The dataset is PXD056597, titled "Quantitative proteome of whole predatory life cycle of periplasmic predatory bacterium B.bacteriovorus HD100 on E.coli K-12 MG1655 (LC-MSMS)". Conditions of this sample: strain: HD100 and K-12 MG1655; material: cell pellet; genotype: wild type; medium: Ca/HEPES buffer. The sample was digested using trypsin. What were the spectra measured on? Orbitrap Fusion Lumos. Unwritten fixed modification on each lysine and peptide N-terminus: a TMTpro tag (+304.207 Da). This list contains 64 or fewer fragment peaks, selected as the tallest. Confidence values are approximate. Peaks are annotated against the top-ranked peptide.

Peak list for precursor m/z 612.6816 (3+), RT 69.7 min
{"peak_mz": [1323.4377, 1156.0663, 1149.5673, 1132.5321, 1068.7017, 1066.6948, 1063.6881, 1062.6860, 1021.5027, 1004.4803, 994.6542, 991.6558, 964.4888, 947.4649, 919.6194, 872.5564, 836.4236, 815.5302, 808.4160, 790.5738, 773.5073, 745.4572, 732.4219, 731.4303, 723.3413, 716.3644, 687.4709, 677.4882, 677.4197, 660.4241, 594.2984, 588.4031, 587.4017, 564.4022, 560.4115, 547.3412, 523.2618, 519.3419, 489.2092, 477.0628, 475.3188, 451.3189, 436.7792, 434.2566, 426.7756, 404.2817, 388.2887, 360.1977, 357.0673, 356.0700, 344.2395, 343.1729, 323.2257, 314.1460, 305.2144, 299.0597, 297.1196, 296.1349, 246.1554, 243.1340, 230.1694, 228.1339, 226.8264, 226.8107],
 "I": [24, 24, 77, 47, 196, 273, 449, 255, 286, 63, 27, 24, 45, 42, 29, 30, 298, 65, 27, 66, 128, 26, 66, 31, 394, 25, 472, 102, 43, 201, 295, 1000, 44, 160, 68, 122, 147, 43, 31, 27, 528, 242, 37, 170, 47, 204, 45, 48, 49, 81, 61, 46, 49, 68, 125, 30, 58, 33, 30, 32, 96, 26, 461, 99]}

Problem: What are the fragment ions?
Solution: internal VQ = 228.1339; internal LE = 243.1340; y2 = 246.1554; intact tag = 305.2144; internal QGQ = 314.1460; y3-NH3 = 343.1729; y3 = 360.1977; b1 = 404.2817; b2 = 475.3188; y4 = 523.2618; a3 = 560.4115; b3 = 588.4031; y5 = 594.2984; b4 = 687.4709; y6 = 723.3413; b5 = 815.5302; y7 = 836.4236; b6 = 872.5564; y8-NH3 = 947.4649; y8 = 964.4888; y9-NH3 = 1004.4803; y9 = 1021.5027; y10-NH3 = 1132.5321; y10 = 1149.5673

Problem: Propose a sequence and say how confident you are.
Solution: VALVQGQLEAYNAR (near certain, 99%)

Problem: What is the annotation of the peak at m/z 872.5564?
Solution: Peak at m/z 872.5564, assigned b6: the first 6 residues (VALVQG), charge 1+.

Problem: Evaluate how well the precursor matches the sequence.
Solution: +0.2 ppm, based on a calculated m/z of 612.6815.

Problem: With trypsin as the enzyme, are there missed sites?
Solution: Zero missed sites.

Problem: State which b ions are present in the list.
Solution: b1, b2, b3, b4, b5 and b6.